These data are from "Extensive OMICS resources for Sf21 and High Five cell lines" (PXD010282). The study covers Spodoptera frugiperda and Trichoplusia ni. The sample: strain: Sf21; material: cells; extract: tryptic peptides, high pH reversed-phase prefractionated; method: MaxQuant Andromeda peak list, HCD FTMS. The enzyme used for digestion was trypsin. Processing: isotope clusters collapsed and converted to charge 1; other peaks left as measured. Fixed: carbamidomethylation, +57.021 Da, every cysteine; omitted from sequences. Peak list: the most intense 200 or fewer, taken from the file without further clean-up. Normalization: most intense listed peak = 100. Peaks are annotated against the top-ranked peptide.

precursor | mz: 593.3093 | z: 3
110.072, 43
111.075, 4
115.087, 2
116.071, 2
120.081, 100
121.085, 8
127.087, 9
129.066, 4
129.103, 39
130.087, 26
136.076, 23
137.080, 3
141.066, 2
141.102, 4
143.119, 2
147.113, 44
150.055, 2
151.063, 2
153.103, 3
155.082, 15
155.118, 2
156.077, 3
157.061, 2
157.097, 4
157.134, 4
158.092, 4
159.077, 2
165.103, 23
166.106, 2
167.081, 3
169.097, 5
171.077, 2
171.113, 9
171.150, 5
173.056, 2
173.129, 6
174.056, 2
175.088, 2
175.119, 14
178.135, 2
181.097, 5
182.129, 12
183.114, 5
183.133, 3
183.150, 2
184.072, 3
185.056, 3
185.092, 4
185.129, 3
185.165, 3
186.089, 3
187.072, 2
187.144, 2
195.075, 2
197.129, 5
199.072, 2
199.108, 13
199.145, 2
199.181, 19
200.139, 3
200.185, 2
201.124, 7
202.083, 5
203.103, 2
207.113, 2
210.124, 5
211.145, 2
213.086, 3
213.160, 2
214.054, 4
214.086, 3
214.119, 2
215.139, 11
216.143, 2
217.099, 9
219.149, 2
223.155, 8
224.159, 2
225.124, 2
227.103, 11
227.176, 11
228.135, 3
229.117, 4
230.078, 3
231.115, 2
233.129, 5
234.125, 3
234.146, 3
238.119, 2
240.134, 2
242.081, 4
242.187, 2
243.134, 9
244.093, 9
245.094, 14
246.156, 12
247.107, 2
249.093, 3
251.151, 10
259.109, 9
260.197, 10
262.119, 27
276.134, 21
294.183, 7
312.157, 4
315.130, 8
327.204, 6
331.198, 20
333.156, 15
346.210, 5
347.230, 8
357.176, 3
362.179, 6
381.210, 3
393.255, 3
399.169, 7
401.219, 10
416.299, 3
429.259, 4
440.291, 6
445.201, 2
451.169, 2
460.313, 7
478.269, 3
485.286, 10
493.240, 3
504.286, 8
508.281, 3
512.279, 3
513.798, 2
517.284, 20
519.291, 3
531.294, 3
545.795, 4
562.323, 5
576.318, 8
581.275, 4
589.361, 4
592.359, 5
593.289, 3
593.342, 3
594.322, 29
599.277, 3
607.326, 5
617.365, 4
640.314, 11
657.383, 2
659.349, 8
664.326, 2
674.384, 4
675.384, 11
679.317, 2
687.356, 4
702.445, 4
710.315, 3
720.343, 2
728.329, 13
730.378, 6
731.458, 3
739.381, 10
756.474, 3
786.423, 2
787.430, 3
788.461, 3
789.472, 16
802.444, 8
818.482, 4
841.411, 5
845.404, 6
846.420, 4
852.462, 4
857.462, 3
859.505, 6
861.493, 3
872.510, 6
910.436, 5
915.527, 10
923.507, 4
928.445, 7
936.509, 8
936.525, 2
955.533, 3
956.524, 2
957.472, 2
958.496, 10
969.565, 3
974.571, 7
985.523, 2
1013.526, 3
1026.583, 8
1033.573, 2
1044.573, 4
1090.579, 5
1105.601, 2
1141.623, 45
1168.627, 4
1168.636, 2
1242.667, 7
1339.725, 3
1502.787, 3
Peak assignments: y1 +K at 147.113, y3 +LR at 416.299, y5 +EE at 674.384, y6 +Q at 802.444, y7 +L at 915.527, y8 +E at 1044.573, y9 +P at 1141.623, y10 +T at 1242.667, y11 +P at 1339.725, y12 +Y at 1502.787, b2 +FQ at 276.134, y1-H2O at 129.103, y1-NH3 at 130.087, y3-NH3²⁺ at 200.139, b2-NH3 at 259.109, F immonium at 120.081, Y immonium at 136.076, F immonium M+1 at 121.085, Y immonium M+1 at 137.080
First choice: FQYPTPELQEELRK [98%]
Modified residues: none; Theoretical neutral mass: 1776.9046 Da; Precursor mass error: +0.8 ppm; Backbone bonds with an ion: 10 of 13; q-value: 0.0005; Observed mass: 1776.906 Da; Specificity: one end was not made by the enzyme